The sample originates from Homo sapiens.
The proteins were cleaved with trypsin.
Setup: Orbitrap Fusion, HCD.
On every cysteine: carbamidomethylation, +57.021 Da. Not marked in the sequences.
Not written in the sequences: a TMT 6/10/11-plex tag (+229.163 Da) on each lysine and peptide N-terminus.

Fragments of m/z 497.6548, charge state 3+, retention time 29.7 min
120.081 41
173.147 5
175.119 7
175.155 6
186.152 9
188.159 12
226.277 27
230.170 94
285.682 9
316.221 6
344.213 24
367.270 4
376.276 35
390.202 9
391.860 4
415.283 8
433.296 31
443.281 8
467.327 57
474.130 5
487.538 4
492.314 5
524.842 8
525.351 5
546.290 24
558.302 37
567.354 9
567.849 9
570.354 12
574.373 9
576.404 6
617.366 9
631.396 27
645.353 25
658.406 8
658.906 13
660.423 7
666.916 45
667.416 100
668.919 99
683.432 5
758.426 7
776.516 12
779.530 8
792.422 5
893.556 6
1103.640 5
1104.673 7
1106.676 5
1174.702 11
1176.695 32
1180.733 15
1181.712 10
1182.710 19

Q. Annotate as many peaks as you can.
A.
y1	376.276
y2²⁺	367.270
y4²⁺	467.327
y5²⁺	524.842
y6²⁺	574.373
b1	344.213
b2	443.281
b3	558.302
b5	758.426
a1	316.221
a2	415.283
tag ion	230.170

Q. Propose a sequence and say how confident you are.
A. NVDSLKK
ID confidence: high

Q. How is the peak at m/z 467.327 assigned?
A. Peak m/z 467.327 -> y4²⁺: the last 4 residues (SLKK), charge 2+.

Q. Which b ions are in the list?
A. b1, b2, b3 and b5.